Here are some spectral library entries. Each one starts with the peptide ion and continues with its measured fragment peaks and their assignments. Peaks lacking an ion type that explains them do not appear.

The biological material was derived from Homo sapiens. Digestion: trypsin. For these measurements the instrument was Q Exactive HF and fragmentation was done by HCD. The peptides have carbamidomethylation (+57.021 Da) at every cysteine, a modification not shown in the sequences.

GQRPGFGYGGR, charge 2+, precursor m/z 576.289
[84.045,88] imm. Q-NH3
[101.071,49] imm. Q
[112.087,199] imm. R-NH3
[136.076,91] imm. Y
[155.081,53] internal PG
[157.108,38] y1-H2O
[158.092,158] a2
[169.060,98] b2-NH3
[175.119,247] y1
[186.087,278] b2
[215.113,53] y2-NH3
[272.134,106] y3-NH3
[289.161,42] y3
[314.195,84] a3
[325.161,83] b3-NH3
[342.188,462] b3
[405.697,83] y8^2+
[475.237,108] y9-NH3^2+
[483.747,61] y9^2+
[509.245,85] y5
[567.282,95] parent-H2O^2+
[567.778,170] parent-NH3^2+
[643.328,62] b6
[656.313,47] y6
[700.354,85] b7
[713.338,78] y7
[793.360,59] y8-NH3
[810.388,999] y8
[835.417,76] a8
[863.411,78] b8
[920.434,74] b9
[949.463,183] y9-NH3
[977.461,91] b10
Estimated confidence: 0.99

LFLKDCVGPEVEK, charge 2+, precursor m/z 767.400
[120.081,451] imm. F
[129.102,999] y1-H2O
[130.086,144] y1-NH3
[147.113,234] y1
[233.164,182] a2
[261.159,251] b2
[356.231,100] b3-H2O
[580.784,123] y10^2+
[637.326,118] y11^2+
[658.341,186] y6
[1032.467,212] y9
[1160.563,168] y10
[1273.635,99] y11
Estimated confidence: 0.99